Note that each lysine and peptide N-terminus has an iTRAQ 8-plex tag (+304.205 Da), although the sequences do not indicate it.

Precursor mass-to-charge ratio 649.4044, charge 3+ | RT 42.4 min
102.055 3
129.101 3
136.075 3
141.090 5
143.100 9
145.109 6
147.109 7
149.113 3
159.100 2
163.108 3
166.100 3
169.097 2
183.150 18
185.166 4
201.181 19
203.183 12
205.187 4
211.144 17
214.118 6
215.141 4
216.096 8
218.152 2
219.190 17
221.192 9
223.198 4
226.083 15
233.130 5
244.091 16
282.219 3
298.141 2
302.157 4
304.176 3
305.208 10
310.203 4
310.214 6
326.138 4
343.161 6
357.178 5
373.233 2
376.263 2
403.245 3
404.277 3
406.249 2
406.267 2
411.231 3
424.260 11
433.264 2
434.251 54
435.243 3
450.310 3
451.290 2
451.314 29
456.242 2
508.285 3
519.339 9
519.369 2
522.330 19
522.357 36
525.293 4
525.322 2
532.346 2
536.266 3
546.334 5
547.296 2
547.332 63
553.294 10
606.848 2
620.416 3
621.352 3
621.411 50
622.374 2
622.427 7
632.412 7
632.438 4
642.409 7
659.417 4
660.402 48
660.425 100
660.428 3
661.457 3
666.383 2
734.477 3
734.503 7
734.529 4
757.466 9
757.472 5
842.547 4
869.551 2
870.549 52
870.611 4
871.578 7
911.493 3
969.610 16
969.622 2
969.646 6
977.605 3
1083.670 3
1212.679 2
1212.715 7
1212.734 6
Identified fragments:
immonium E: 102.055
int. IP-CO: 183.150
int. IP: 211.144
int. VN: 214.118
int. NE-CO: 216.096
int. NE-H2O: 226.083
int. NE: 244.091
cleaved tag: 305.208
int. VNE: 343.161
a1: 406.267
b1: 434.251
y1: 451.314
int. LVNE: 456.242
a2: 519.339
y2: 522.357
b2: 547.332
int. PLVNE: 553.294
y3: 621.411
a3: 632.438
b3-H2O: 642.409
b3: 660.425
int. PLVNEI: 666.383
y4: 734.503
b4: 757.472
b5: 870.549
b6: 969.622
y6: 977.605
b7: 1083.670
b8: 1212.715
Likeliest peptide: EIIPLVNEIVAK [0.99]
Modifications: only the fixed ones | Chemical formula: C76[13C]14H156N20[15N]2O24 | Backbone bonds with an ion: 11 of 11 | From protein: Glutamate--tRNA ligase (gltX, A0A097QTR6) | Residues: 43-54 | Taxon: Thermococcus eurythermalis | Neutral mass: 1945.191 Da

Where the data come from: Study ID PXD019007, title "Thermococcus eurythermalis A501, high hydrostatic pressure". Sample species: Thermococcus eurythermalis. Sample conditions: strain: A501; material: cells; medium: Thermococcales rich medium; genome: CP008887-CP008888. Proteins were subjected to digestion with trypsin. The mass spectrometer was TripleTOF 5600.